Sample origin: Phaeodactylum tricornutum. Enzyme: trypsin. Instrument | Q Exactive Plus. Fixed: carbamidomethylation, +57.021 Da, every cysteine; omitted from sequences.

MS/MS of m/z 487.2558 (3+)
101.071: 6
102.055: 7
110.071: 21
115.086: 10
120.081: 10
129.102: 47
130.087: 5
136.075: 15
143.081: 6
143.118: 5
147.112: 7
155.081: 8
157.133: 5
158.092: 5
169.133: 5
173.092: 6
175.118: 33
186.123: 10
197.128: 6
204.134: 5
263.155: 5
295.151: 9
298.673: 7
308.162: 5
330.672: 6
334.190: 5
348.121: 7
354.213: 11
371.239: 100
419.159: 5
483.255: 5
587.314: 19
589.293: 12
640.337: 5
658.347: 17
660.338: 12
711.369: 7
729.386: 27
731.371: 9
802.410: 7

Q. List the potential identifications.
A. IKAEM[+15.9949]AAAATDPVR [0.98]

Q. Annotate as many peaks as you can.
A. 102.055 (immonium E), 115.086 (internal AA-CO), 143.081 (internal AA), 155.081 (internal AT-H2O), 158.092 (y1-NH3), 169.133 (internal PV-CO), 173.092 (internal AT), 175.118 (y1), 186.123 (y3^2+), 197.128 (internal PV), 295.151 (b5^2+), 330.672 (b6^2+), 348.121 (internal AEM[+15.9949]), 354.213 (y3-NH3), 371.239 (y3), 419.159 (internal AEM[+15.9949]A), 587.314 (y5), 589.293 (b5), 640.337 (y6-H2O), 658.347 (y6), 660.338 (b6), 711.369 (y7-H2O), 729.386 (y7), 731.371 (b7), 802.410 (b8)

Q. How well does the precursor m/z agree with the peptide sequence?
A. theoretical_mz=487.2573; error=-3.1 ppm.

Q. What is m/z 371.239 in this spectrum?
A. The peak at m/z 371.239 belongs to y3, i.e. the last 3 residues (PVR), charge 1+.